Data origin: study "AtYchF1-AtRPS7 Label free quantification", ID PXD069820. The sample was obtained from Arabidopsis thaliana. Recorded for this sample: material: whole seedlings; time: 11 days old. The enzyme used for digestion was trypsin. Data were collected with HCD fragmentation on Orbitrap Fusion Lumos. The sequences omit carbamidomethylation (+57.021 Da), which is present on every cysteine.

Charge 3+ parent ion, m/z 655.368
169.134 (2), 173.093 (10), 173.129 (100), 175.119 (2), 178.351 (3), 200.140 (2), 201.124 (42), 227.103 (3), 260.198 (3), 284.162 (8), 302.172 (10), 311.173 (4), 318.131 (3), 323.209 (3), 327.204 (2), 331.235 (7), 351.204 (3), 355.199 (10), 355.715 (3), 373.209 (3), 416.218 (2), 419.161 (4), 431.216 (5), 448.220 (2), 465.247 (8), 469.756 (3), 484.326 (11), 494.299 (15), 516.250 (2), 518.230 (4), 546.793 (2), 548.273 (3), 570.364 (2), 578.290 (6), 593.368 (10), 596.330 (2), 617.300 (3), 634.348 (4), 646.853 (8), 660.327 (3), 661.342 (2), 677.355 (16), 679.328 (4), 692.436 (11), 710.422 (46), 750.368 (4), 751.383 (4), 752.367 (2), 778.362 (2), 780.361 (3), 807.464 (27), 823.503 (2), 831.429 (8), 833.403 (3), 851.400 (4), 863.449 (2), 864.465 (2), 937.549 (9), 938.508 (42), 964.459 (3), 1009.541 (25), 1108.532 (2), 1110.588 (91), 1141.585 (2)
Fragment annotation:
m/z 175.12: y1
m/z 311.17: internal-PVN
m/z 318.13: b2
m/z 327.20: internal-VNI
m/z 351.20: internal-VPGP
m/z 355.72: y6 2+
m/z 416.22: b7 2+
m/z 431.22: b3
m/z 465.25: internal-PGPVN
m/z 484.33: y4
m/z 578.29: b4
m/z 677.36: b5
m/z 710.42: y6
m/z 823.50: y7
m/z 831.43: b7
m/z 937.55: y8
m/z 1009.54: b9-H2O
m/z 1141.59: b10
Sequence: [+43.0058]-HHLFVPGPVNIPEPVIR (0.80)
Precursor neutral mass: 1963.082 Da